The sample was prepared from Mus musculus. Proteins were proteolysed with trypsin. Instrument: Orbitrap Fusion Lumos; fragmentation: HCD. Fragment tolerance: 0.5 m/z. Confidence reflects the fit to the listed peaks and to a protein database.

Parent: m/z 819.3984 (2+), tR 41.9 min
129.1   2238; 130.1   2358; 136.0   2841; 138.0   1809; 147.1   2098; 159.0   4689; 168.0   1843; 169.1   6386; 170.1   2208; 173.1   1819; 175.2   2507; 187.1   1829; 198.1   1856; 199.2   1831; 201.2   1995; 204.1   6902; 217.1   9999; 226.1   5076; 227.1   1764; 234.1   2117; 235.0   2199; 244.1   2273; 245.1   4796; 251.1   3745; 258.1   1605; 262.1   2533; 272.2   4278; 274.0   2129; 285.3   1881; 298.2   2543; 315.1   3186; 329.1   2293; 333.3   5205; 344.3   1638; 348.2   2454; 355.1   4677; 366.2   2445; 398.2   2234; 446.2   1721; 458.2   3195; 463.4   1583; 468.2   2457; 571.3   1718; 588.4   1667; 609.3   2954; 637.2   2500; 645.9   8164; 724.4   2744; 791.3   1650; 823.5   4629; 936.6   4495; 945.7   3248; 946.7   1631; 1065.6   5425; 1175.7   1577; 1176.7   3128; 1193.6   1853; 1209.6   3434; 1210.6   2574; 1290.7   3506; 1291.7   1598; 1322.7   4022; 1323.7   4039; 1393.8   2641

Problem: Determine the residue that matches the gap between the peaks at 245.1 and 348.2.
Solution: Between the peaks lies a gap of 103.1, matching cysteine (C), for which the residue mass is 103.0.

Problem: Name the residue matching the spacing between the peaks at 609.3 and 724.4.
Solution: The two peaks differ by 115.1; this matches aspartate (D), residue mass 115.0.

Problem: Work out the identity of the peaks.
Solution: 217.1 a2, 645.9 y11^2, 1065.6 y9, 333.3 y3, 245.1 b2, 823.5 y7, 936.6 y8, 1290.7 y11, 1176.7 y10-NH3, 609.3 y5, 136.0 immonium Y, 724.4 y6, 1393.8 y12, 262.1 y2, 348.2 b3, 130.1 y1-NH3, 244.1 y2-H2O, 129.1 y1-H2O, 147.1 y1, 1193.6 y10, 446.2 y4, 1291.7 y11 M+1, 1175.7 y10-H2O or b10-NH3

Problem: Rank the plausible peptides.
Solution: LMCPQEIVDYIADK
Reliability: very high, 99%
Alternative assignments: -